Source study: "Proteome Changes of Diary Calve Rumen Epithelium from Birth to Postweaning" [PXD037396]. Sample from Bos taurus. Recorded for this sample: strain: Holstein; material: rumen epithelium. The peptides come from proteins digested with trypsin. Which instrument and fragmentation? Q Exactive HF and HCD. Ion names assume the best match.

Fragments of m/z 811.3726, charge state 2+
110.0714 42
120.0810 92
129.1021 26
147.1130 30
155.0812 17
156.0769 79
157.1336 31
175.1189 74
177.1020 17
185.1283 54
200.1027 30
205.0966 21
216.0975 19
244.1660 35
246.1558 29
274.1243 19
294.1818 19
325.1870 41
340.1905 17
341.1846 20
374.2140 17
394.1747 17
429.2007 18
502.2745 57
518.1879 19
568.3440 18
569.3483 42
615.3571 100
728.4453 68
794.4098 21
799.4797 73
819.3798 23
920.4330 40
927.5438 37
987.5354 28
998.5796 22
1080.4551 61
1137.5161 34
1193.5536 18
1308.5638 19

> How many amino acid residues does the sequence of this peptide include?
Length: 14 residues.

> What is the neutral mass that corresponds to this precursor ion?
Mass (neutral) 1620.731 Da, computed as (m/z − 1.00728) × 2.

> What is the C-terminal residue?
That is arginine (R).

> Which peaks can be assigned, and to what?
157.1336 a2
175.1189 y1
185.1283 b2
246.1558 y2
429.2007 b4
518.1879 int. EDLC(cam)
819.3798 y7
920.4330 y8
1080.4551 y9
1193.5536 y10
1308.5638 y11

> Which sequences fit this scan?
LAEDLC(cam)TEESDLAR
Estimated confidence: near certain, 99%